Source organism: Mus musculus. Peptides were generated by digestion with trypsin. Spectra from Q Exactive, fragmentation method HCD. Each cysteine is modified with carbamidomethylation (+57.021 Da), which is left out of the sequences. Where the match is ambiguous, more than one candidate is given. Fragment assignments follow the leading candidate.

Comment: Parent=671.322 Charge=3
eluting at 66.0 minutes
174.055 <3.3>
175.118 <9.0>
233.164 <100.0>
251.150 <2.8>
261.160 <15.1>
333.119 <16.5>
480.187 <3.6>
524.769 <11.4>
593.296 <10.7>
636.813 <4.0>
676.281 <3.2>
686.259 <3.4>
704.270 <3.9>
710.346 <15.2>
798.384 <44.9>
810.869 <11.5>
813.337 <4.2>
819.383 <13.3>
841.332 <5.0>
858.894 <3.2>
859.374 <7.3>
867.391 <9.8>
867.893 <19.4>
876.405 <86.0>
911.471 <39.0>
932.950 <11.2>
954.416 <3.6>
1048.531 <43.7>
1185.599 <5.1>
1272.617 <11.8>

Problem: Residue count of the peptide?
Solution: It has 15 residues.

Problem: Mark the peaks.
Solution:
ion	m/z
y1 +R	175.118
y6	798.384
y7 +L	911.471
y8 +H	1048.531
y8²⁺	524.769
y9 +H	1185.599
y9²⁺	593.296
y10 +S	1272.617
y10²⁺	636.813
y11²⁺ +F	710.346
y12²⁺ +W(diox)	819.383
y13²⁺ +N	876.405
y14²⁺ +I	932.950
b2 +FI	261.160
y12-NH3²⁺	810.869
y13-H2O²⁺	867.391
y13-NH3²⁺	867.893
a2	233.164
internal HL	251.150
internal NW(diox)	333.119
internal NW(diox)F	480.187

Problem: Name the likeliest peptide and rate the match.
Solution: FINW(diox)FSHHLSNFQFR
Posterior probability: 0.90
Other possibilities: none in contention

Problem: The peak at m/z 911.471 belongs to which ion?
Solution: m/z 911.471: y7, the last 7 residues (LSNFQFR), charge 1+.

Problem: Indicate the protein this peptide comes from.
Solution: Nuclear cap-binding protein subunit 1 (Ncbp1, Q3UYV9), residues 413 to 427.